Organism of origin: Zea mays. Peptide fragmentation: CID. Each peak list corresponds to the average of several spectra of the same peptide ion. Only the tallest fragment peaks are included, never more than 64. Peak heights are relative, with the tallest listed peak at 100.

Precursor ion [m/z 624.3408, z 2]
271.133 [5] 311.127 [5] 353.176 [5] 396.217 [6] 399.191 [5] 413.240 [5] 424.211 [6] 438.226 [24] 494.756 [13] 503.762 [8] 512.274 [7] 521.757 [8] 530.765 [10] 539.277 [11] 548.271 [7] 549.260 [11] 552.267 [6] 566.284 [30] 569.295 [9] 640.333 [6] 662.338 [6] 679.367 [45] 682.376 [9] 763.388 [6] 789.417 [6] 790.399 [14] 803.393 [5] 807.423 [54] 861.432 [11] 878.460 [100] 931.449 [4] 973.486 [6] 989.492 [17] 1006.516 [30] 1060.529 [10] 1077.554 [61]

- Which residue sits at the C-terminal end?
  K, lysine.

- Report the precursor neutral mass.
  With 1.00728 as the proton mass, (m/z − 1.00728) × 2 = 1246.667 Da.

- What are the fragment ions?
  438.226 y3 | 566.284 y4 | 679.367 y5 | 807.423 y6 | 878.460 y7 | 1006.516 y8 | 503.762 y8^2 | 1077.554 y9 | 539.277 y9^2 | 569.295 b6 | 682.376 b7 | 973.486 b9 | 548.271 y4-H2O | 549.260 y4-NH3 | 662.338 y5-NH3 | 790.399 y6-NH3 | 861.432 y7-NH3 | 989.492 y8-NH3 | 1060.529 y9-NH3 | 530.765 y9-NH3^2 | 353.176 b4-NH3 | 424.211 b5-NH3 | 552.267 b6-NH3 | 271.133 int. AQA | 399.191 int. AQAQ

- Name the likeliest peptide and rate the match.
    AVAQAQLQYQK (0.99)